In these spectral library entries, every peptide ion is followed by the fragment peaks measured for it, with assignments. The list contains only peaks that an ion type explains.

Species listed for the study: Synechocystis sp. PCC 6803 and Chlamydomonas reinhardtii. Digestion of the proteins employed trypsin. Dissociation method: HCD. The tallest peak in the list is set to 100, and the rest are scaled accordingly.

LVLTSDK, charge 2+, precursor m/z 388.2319
[129.102,13%] [y1-H2O]; [147.113,14%] [y1]; [185.165,100%] [a2]; [187.144,4%] [int(LT-CO)]; [197.128,4%] [int(LT-H2O)]
[213.160,25%] [b2]; [215.139,5%] [int(LT)]; [244.130,4%] [y2-H2O]; [262.139,19%] [y2]; [304.112,6%] [int(TSD)]
[349.171,35%] [y3]; [450.220,32%] [y4]; [545.294,15%] [y5-H2O]; [563.302,87%] [y5]; [662.370,23%] [y6]
Reliability: 99%

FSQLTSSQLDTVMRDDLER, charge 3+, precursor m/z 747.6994
[120.081,36%] [immonium F]; [175.119,18%] [y1]; [207.113,12%] [a2]; [214.155,6%] [int(QL-CO)]; [216.098,14%] [int(SQ)]
[235.107,7%] [b2]; [242.149,9%] [int(QL)]; [345.155,15%] [b3-H2O]; [363.165,8%] [b3]; [417.245,16%] [y3]
[567.781,28%] [y9²⁺]; [664.332,6%] [b6]; [789.381,18%] [y13²⁺]; [789.883,23%] [y13²⁺ isotope]; [832.897,50%] [y14²⁺]
[874.418,10%] [y15-H2O²⁺]; [883.420,100%] [y15²⁺]; [930.961,7%] [y16-H2O²⁺]; [939.962,48%] [y16²⁺]; [995.480,15%] [y17-NH3²⁺]
[1003.993,8%] [y17²⁺]; [1038.510,6%] [y18-H2O²⁺]; [1047.507,17%] [y18²⁺]
Reliability: 99%

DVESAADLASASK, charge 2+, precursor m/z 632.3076
[187.108,100%] [a2]; [215.103,48%] [b2]; [344.144,16%] [b3]; [392.214,21%] [y4]; [463.252,10%] [y5]
[576.335,17%] [y6]; [691.361,23%] [y7]; [762.398,43%] [y8]; [833.439,29%] [y9]; [920.468,38%] [y10]
[1049.509,29%] [y11]
Reliability: 99%

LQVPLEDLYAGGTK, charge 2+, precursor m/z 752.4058
[136.075,5%] [immonium Y]; [225.123,12%] [b2-NH3]; [242.149,100%] [b2]; [341.218,14%] [b3]; [362.199,5%] [y4]
[433.237,8%] [y5]; [582.298,18%] [y11²⁺]; [596.303,10%] [y6]; [709.386,7%] [y7]; [824.409,7%] [y8]
[953.453,17%] [y9]; [1066.537,11%] [y10]; [1145.580,8%] [y11-H2O]; [1163.589,95%] [y11]; [1262.660,13%] [y12]
Reliability: 99%

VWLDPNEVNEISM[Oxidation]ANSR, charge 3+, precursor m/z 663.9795
[159.091,11%] [immonium W]; [175.119,16%] [y1]; [258.160,32%] [a2]; [262.152,14%] [y2]; [286.155,51%] [b2]
[341.145,31%] [int(PNE)]; [376.193,9%] [y3]; [440.213,14%] [int(LDPN)]; [447.231,26%] [y4]; [514.265,10%] [b4]
[594.267,11%] [y5]; [617.297,56%] [y6-CH4SO]; [681.296,100%] [y6]; [725.357,13%] [b6]; [730.382,16%] [y7-CH4SO]
[794.380,36%] [y7]; [854.402,21%] [b7]; [923.424,24%] [y8]; [953.472,10%] [b8]; [973.465,30%] [y9-CH4SO]
[1037.464,28%] [y9]; [1072.536,8%] [y10-CH4SO]
Reliability: 99%

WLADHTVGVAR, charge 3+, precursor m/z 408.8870
[159.091,97%] [immonium W]; [253.093,26%] [int(DH)]; [272.175,26%] [a2]; [361.207,36%] [y7-H2O²⁺]; [370.213,19%] [y7²⁺]
[402.245,95%] [y4]; [418.724,16%] [y8-H2O²⁺]; [427.727,41%] [y8²⁺]; [454.241,17%] [y9-H2O²⁺]; [463.246,22%] [y9²⁺]
[501.312,100%] [y5]; [519.788,38%] [y10²⁺]; [602.361,83%] [y6]
Reliability: 99%